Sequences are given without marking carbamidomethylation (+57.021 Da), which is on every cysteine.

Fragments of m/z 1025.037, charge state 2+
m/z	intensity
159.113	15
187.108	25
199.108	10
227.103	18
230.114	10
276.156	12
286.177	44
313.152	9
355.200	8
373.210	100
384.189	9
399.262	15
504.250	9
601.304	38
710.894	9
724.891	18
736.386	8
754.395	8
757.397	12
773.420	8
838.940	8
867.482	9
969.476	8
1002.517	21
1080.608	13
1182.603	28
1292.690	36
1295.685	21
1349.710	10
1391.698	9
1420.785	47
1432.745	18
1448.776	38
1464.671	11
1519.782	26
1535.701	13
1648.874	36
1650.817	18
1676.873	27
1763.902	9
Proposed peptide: SVVLMSHLGRPDGVPMPEK [99%]
Molecular formula: C89H149N25O26S2
Theoretical neutral mass: 2048.0547 Da
Intensity explained: 88%
Precursor neutral mass: 2048.059 Da
Stretches of unproven order: S1-V2, G9-R10, P11-D12, E18-K19
Peak annotations: 373.210 [y3] | 1420.785 [a14] | 286.177 [b3] | 1448.776 [b14] | 601.304 [y5] | 1648.874 [a16] | 1292.690 [b12] | 1182.603 [y11] | 1676.873 [b16] | 1519.782 [y14] | 187.108 [b2] | 1295.685 [y12] | 227.103 [internal-PE] | 1432.745 [y13] | 724.891 [b14 2+] | 1650.817 [y15] | 159.113 [a2] | 399.262 [b4] | 1080.608 [b10] | 276.156 [y2] | 757.397 [y7] | 1349.710 [b13] | 199.108 [internal-PE-CO] | 1763.902 [y16] | 504.250 [y4] | 867.482 [b8] | 736.386 [b7-H2O] | 838.940 [b16 2+] | 773.420 [b15 2+] | 355.200 [y3-H2O] | 754.395 [b7] | 969.476 [y9]

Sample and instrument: This sample is of Zalophus californianus origin. Conditions of this sample: material: cerebrospinal fluid; setting: stranded animals in rehabilitation, collected post-mortem. The enzyme used for digestion was trypsin. These spectra were measured on Orbitrap Fusion Lumos.